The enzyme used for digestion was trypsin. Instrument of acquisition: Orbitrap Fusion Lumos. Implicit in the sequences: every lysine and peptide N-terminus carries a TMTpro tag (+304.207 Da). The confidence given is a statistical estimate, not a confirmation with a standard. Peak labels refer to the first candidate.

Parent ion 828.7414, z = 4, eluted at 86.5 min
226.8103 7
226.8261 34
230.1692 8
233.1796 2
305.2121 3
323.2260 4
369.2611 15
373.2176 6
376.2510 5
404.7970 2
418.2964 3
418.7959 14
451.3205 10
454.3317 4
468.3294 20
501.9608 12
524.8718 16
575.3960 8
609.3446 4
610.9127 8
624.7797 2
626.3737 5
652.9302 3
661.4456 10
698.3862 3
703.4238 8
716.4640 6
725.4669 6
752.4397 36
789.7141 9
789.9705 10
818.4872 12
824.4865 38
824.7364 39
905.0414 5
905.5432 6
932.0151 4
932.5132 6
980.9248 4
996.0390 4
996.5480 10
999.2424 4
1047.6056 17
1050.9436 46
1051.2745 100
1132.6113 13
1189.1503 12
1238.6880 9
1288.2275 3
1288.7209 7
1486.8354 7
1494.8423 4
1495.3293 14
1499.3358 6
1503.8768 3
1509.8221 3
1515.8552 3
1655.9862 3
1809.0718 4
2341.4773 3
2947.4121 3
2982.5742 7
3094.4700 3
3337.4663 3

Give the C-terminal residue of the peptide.
R, arginine.

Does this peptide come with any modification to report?
No, there is none to report.

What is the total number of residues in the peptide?
Residues: 21.

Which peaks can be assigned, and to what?
y3 373.2176, y5 626.3737, y10 1503.8768, y10^2 752.4397, y10^3 501.9608, y13^2 932.0151, y14^2 996.0390, y17^2 1132.6113, y18^2 1189.1503, y19^2 1238.6880, y20^2 1288.2275, b1^2 369.2611, b2^2 418.7959, b3^2 468.3294, b4^2 524.8718, b5^2 575.3960, b6^2 610.9127, b8^2 725.4669, b11 1809.0718, b11^2 905.0414, y5-NH3 609.3446, y10-NH3 1486.8354, b7-NH3^2 652.9302, b8-H2O^2 716.4640, parent-NH3^4 824.4865, intact tag 305.2121, parent-NH3^4 13C 824.7364, b11^2 13C 905.5432, y13^2 13C 932.5132, y14^2 13C 996.5480, y20^2 13C 1288.7209

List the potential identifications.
{"KVVITATQMLDSMIKNPRPTR": "99%"}

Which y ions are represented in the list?
y3, y5, y10, y13, y14, y17, y18, y19 and y20.

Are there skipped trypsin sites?
The chain stayed uncut after K1 and K15, which makes 2.